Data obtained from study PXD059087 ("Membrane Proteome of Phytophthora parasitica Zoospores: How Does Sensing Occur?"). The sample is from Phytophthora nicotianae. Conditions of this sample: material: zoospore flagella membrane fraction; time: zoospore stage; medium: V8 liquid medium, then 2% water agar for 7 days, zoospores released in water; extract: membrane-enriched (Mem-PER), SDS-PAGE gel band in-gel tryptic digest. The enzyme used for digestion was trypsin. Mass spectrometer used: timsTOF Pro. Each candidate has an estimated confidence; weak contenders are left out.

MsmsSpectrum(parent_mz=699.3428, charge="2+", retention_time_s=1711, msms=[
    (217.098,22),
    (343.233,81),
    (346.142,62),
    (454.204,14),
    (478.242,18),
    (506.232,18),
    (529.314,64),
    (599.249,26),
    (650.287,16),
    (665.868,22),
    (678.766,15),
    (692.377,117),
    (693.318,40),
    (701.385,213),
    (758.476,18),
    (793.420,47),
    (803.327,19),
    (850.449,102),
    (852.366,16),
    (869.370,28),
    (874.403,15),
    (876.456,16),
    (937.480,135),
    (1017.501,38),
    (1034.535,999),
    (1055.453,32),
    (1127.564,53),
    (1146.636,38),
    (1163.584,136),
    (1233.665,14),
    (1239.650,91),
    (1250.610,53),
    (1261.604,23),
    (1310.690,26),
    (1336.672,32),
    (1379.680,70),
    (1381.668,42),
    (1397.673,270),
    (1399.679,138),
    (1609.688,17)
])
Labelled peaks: y9 = 1034.535, precursor = 1397.673, y10 = 1163.584, y8 = 937.480, y5 = 692.377, y7 = 850.449, y3 = 343.233, y4 = 529.314, b3-H2O = 346.142, y11 = 1250.610, y6 = 793.420, y9-NH3 = 1017.501, b9 = 1055.453, b8 = 869.370, b2-H2O = 217.098
ID: FSEPSGTYWPVK
How sure: 0.99
Modifications: none
Chemical formula: C67H92N14O19
Calculated monoisotopic mass: 1396.6663 Da
Matched intensity: 68%
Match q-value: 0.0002
Protein match: Proteasome subunit alpha type (AM587_10011840, W2G0V2)
Taxon: Phytophthora nicotianae
Observed mass: 1396.671 Da
Order taken from the database: P10-K12